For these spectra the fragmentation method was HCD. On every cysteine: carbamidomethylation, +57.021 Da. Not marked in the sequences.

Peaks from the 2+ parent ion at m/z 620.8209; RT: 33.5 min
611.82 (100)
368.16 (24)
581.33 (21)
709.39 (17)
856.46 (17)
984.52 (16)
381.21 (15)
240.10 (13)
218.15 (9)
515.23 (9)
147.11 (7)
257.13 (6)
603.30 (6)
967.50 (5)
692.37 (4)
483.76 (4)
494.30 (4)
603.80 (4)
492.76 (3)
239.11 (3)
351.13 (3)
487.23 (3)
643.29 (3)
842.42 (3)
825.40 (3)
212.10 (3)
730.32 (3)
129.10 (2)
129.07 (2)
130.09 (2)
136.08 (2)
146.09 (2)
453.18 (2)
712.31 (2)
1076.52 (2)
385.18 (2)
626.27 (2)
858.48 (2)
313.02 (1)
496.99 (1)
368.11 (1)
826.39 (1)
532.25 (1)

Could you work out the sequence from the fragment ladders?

The neutral mass of the precursor (m/z 620.8209, 2+) is 1239.627 Da.

Stepping through the y ions from the C-terminus, beginning from water plus a proton (19.018):
y1 147.11: +128.09 = K
y2 218.15: +71.04 = A
y3 381.21: +163.06 = Y
y4 494.30: +113.09 = L/I
y5 581.33: +87.03 = S
y6 709.39: +128.06 = Q
y7 856.46: +147.07 = F
y8 984.52: +128.06 = Q
Gap from the last y ion to MH+: 256.11 = maybe Q + Q

b series, read from the N-terminus, starting from a proton (1.007):
b2 257.13: +256.12 = maybe Q + Q
b3 385.18: +128.05 = Q
b4 532.25: +147.07 = F

These steps get as far as <256.12>QFQSLYAK, leaving the gaps open. L is written for L/I.

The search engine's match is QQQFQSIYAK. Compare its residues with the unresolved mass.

The gap of 256.12 is QQ, calculated 256.117.
Calculated mass 1239.625 Da; observed 1239.627 Da.

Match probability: 99%
What each peak is: {"129.10": "y1-18", "130.09": "y1-17", "136.08": "Imm-Y", "147.11": "y1", "218.15": "y2", "239.11": "b2-18", "240.10": "b2-17", "257.13": "b2", "368.16": "b3-17", "381.21": "y3", "385.18": "b3", "483.76": "y8-18(2+)", "492.76": "y8(2+)", "494.30": "y4", "515.23": "b4-17", "532.25": "b4", "581.33": "y5", "611.82": "precursor-18(2+)", "643.29": "b5-17", "692.37": "y6-17", "709.39": "y6", "730.32": "b6-17", "842.42": "b7-18", "856.46": "y7", "967.50": "y8-17", "984.52": "y8", "1076.52": "b9-18"}